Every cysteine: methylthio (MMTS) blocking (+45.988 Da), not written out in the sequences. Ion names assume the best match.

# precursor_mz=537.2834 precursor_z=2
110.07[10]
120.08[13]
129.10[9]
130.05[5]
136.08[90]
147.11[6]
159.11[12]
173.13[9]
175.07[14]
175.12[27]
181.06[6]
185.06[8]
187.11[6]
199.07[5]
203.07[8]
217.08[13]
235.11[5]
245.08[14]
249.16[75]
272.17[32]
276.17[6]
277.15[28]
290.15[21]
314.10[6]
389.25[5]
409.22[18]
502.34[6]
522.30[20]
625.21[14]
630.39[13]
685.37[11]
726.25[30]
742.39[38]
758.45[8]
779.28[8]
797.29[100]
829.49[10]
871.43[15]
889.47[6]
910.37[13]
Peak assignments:
175.12  y1
276.17  y2
389.25  y3
502.34  y4
630.39  y5
758.45  y6
829.49  y7
245.08  b2
217.08  a2
ID: DEAQQLITR, fairly confident
Modifications: none
Elemental formula: C44H76N14O17
Theoretical neutral mass: 1072.5513 Da
Cleavages seen: 7 of 8
Source protein: Growth factor receptor-bound protein 14 (Grb14, O88900)
Protein positions: 445-453
Protein's organism: Rattus norvegicus
Observed mass: 1072.552 Da
Stretches of unproven order: D1-E2

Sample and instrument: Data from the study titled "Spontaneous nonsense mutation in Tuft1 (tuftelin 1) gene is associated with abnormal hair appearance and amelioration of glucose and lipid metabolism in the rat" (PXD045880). The sample was taken from Rattus norvegicus. Conditions of this sample: strain: BXH6 recombinant inbred; material: liver; genotype: Tuft1 nonsense mutant. Proteolytic enzyme: trypsin. Tandem mass spectra were obtained on Orbitrap Exploris 480 by means of HCD fragmentation.